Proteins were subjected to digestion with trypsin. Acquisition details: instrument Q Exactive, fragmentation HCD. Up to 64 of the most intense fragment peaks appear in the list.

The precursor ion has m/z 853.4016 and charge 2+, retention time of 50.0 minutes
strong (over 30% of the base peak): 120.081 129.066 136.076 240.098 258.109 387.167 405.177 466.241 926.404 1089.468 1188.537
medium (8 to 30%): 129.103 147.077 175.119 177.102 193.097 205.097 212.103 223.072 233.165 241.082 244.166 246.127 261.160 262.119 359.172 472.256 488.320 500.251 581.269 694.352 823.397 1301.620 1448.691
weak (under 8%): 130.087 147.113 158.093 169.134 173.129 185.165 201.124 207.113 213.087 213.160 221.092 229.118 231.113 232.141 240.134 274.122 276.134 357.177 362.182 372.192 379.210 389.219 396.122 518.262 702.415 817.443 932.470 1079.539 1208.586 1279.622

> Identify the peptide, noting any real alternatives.
* EQFLVYCEIDSFGR: 99%

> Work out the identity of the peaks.
120.081	imm F
387.167	b3-H2O
1089.468	y9
240.098	b2-H2O
258.109	b2
466.241	y4
1188.537	y10
136.076	imm Y
405.177	b3
926.404	y8
175.119	y1
261.160	int. FL
233.165	int. FL-CO
500.251	b4-H2O
694.352	y6
1301.620	y11
241.082	b2-NH3
581.269	y5
1448.691	y12
823.397	y7
205.097	int. FG
177.102	int. FG-CO
232.141	y2
518.262	b4
158.093	y1-NH3
276.134	int. QF
185.165	int. LV-CO
229.118	int. ID
201.124	int. ID-CO
389.219	int. QFL
213.160	int. LV
379.210	y3
396.122	int. YCE
362.182	y3-NH3

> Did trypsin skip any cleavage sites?
None were missed.

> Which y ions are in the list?
y1, y2, y3, y4, y5, y6, y7, y8, y9, y10, y11 and y12.

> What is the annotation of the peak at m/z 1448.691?
m/z 1448.691 is identified as y12, representing the last 12 residues (FLVYCEIDSFGR), charge 1+.

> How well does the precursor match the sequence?
Taking 853.3982 as the calculated m/z, the error equals +4.0 ppm.